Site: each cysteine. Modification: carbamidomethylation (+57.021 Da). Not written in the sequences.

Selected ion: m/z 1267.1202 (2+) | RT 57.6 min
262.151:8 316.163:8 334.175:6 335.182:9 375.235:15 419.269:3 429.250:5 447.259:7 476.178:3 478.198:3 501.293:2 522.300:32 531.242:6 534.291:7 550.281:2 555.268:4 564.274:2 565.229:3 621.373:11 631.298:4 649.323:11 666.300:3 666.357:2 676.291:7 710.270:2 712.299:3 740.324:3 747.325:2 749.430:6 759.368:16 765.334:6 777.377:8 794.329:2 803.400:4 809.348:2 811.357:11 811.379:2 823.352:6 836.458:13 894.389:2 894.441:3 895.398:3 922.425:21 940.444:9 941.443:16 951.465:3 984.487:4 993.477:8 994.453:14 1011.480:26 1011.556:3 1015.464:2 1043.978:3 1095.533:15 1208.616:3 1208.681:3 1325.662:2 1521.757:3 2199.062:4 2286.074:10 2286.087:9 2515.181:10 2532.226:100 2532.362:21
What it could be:
- FVSISDLYSPTDVGSDSQIFISR, 0.90
Modified residues: none | Elemental formula: C113H173N27O39 | Error: -5.0 ppm | Bond coverage: 9 of 22
Peak annotations: y2 262.151, b3-H2O 316.163, b3 334.175, y3 375.235, b4-H2O 429.250, b4 447.259, y4 522.300, b5 534.291, b6-H2O 631.298, b6 649.323, y11 1208.616, y14 1521.757

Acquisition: Sample details: extract: PBS wash with protease inhibitors. The proteins were cleaved with trypsin. Acquired on timsTOF Pro.